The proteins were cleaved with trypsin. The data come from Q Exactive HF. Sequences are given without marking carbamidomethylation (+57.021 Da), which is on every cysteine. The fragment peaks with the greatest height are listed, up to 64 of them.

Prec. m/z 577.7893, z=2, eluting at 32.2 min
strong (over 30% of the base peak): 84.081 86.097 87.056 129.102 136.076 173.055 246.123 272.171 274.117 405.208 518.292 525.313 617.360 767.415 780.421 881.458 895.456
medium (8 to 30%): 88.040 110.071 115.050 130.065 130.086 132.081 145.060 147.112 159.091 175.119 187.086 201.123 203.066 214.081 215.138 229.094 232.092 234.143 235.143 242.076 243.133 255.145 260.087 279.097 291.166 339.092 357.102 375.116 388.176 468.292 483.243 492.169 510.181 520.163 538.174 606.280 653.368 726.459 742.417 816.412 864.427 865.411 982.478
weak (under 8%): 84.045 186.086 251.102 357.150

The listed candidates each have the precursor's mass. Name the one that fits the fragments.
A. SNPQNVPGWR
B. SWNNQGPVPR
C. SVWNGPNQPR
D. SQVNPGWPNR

B.

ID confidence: confident, 99%
Fragment ions: Q-NH3 immonium at 84.045 | N immonium at 87.056 | W immonium at 159.091 | y1 at 175.119 | a2 at 246.123 | y2-NH3 at 255.145 | y2 at 272.171 | b2 at 274.117 | internal NNQ at 357.150 | y4 at 468.292 | y5 at 525.313 | y6 at 653.368 | y7 at 767.415 | y8-NH3 at 864.427 | y8 at 881.458
Another precursor seems to contribute: DGSDYVINGSK/2 at m/z 577.77, with y1 at 147.112 | b2 at 173.055 | y2 at 234.143 | b3 at 260.087 | y3 at 291.166 | b4 at 375.116 | y4 at 405.208 | y5 at 518.292 | b5 at 538.174 | y6 at 617.360 | y7 at 780.421 | y8 at 895.456 | y9 at 982.478